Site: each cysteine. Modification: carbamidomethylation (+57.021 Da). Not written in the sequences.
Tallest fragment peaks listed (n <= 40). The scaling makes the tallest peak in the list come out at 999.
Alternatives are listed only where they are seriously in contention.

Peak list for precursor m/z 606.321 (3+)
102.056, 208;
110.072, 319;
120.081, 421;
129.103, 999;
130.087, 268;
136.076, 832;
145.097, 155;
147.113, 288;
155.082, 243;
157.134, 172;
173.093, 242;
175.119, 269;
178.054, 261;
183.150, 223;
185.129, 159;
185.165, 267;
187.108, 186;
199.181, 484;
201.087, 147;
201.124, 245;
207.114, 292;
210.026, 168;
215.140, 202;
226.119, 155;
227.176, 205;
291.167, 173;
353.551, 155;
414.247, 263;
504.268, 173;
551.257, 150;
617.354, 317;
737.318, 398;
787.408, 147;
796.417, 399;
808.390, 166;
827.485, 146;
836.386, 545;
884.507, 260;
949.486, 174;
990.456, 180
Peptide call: AGVGEHADVPGPIIVEEK
Probability: 90%
Molecular formula: C80H129N21O27
Calculated monoisotopic mass: 1815.9367 Da
Cleavages seen: 8 of 17
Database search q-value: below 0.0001
Protein match: Titin (TTN, Q8WZ42)
Residues: 23846-23863
Organism: Homo sapiens
Residues whose order the peaks leave open: A1-H6, A7-D8, P12-I13, V15-E17
Annotated peaks: 102.056 = imm E, 110.072 = imm H, 129.103 = y1-H2O, 130.087 = y1-NH3, 147.113 = y1, 414.247 = y7²⁺, 504.268 = y4, 551.257 = b6, 617.354 = y5, 737.318 = b8, 808.390 = a9, 827.485 = y7, 836.386 = b9, 884.507 = y8, 990.456 = b11

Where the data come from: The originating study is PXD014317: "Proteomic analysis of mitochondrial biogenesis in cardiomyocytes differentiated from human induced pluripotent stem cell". The study covers Homo sapiens and Mus musculus. Conditions of this sample: material: iPSC-derived cardiomyocytes; time: day 39 of differentiation; extract: mitochondria-enriched protein extract. The digestion used trypsin. The data come from Q Exactive.